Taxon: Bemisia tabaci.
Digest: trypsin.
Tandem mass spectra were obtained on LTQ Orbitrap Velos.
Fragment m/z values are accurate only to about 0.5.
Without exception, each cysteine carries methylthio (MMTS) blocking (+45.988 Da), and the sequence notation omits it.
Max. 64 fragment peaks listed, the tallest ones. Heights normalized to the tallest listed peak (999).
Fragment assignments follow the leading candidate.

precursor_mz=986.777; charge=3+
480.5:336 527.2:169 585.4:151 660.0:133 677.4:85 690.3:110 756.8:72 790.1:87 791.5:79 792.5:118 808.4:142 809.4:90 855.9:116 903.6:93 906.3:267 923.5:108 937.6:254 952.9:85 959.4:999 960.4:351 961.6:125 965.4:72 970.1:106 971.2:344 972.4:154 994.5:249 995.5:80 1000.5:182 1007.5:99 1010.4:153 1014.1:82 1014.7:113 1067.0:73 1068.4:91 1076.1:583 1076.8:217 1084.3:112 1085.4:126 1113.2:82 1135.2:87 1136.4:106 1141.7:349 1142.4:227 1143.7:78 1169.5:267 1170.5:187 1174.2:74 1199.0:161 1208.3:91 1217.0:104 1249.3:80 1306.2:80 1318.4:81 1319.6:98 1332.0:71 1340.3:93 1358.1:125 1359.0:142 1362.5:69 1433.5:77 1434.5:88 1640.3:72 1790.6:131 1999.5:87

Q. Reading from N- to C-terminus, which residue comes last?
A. Lysine, i.e. K.

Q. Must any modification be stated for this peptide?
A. No modification to report.

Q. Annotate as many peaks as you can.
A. y(4) = 527.2 | y(5) +Y = 690.3 | y(8) +PAT = 959.4 | y(8)++ = 480.5 | y(10) +PL = 1169.5 | y(10)++ = 585.4 | y(11) +C = 1318.4 | y(11)++ = 660.0 | y(12) +D = 1433.5 | y(14)++ +NY = 855.9 | y(15)++ +Y = 937.6 | y(16)++ +N = 994.5 | y(17)++ +Y = 1076.1 | y(18)++ +M = 1141.7 | y(21)++ +ESL = 1306.2 | b(7) = 808.4 | b(8) +Y = 971.2 | b(9) +N = 1085.4 | b(16)++ = 1000.5 | b(18)++ +PA = 1084.3 | b(19)++ +T = 1135.2 | b(20)++ +Y = 1217.0 | b(22)++ +PW = 1358.1 | y(17)-H2O++ = 1067.0 | b(9)-NH3 = 1068.4 | b(7) iso1 = 809.4 | y(8) iso1 = 960.4 | b(8) iso1 = 972.4 | y(10) iso1 = 1170.5

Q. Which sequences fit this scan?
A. AYIESLMYNYNYDCPLPATYPWPK
Probability: 99%

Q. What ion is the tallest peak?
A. m/z 959.4 is due to y(8), that is, the last 8 residues (PATYPWPK), charge 1+.

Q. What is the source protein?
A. Malic enzyme (BEMITA_LOCUS8305, A0A9P0C904), residues 585 to 608.